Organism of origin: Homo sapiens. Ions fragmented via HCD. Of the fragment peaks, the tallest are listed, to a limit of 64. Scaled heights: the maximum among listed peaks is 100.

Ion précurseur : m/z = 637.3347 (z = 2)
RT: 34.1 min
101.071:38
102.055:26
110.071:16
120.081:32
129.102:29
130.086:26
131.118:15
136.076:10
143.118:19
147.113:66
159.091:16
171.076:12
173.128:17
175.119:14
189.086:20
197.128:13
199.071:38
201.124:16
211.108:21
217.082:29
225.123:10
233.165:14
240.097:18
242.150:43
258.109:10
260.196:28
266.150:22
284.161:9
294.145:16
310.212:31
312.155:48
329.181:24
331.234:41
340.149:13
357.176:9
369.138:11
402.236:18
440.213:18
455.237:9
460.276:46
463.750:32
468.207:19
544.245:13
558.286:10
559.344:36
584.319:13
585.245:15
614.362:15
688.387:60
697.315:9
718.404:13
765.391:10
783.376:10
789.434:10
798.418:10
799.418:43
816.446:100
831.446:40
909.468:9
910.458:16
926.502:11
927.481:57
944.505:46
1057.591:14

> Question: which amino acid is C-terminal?
That is lysine (K).

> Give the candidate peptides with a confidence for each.
* ESLQQEVEALK, probability 0.99

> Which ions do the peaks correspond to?
101.07 = Q immonium, 102.06 = a1, 129.10 = y1-H2O, 130.09 = y1-NH3, 147.11 = y1, 173.13 = internal-SL-CO, 189.09 = a2, 199.07 = b2-H2O, 201.12 = internal-SL, 217.08 = b2, 240.10 = internal-QE-H2O, 242.15 = internal-LQ, 258.11 = internal-QE, 260.20 = y2, 312.16 = b3-H2O, 329.18 = internal-SLQ, 331.23 = y3, 357.18 = internal-QEV, 440.21 = b4-H2O, 460.28 = y4, 463.75 = y8-H2O++, 559.34 = y5, 688.39 = y6, 697.32 = b6-H2O, 799.42 = y7-NH3, 816.45 = y7, 926.50 = y8-H2O, 927.48 = y8-NH3, 944.51 = y8, 1057.59 = y9

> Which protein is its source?
Dynactin subunit 1 (DCTN1, Q14203), residues 319 to 329.